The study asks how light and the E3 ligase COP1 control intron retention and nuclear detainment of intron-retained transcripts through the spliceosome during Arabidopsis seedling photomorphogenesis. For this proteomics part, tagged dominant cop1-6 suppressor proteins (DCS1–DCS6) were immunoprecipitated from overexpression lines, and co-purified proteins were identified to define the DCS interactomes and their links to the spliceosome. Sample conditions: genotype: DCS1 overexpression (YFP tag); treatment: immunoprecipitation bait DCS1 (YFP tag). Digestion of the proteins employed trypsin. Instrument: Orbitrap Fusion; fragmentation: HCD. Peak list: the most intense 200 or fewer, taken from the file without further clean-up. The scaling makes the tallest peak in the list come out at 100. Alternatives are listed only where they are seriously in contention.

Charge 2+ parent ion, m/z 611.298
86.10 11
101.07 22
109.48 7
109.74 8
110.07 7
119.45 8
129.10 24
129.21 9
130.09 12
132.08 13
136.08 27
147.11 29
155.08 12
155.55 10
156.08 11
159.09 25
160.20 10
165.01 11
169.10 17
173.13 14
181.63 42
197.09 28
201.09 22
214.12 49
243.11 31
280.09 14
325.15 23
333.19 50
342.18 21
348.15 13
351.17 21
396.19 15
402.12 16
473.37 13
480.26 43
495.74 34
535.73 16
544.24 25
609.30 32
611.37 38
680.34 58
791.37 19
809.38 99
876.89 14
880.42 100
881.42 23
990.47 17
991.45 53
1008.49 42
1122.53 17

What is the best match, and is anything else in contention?
VNQAEAEFWK
Confidence: almost certain

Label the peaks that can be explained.
imm. Q	101.07
y1-H2O	129.10
y1-NH3	130.09
y1	147.11
imm. W	159.09
b2-NH3	197.09
internal AE	201.09
b2	214.12
internal NQ	243.11
b3-NH3	325.15
y2	333.19
b3	342.18
internal AEF	348.15
b4-NH3	396.19
y3	480.26
y8-H2O^2+	495.74
y4	609.30
y5	680.34
y6-H2O	791.37
y6	809.38
y7	880.42
y7 isotope	881.42
y8-H2O	990.47
y8-NH3	991.45
y8	1008.49
y9	1122.53

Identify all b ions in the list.
b2 and b3.

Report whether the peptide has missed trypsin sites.
Missed cleavages: none.

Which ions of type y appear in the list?
y1, y2, y3, y4, y5, y6, y7, y8 and y9.

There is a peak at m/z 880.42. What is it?
m/z 880.42, ion y7, the last 7 residues (AEAEFWK), charge 1+.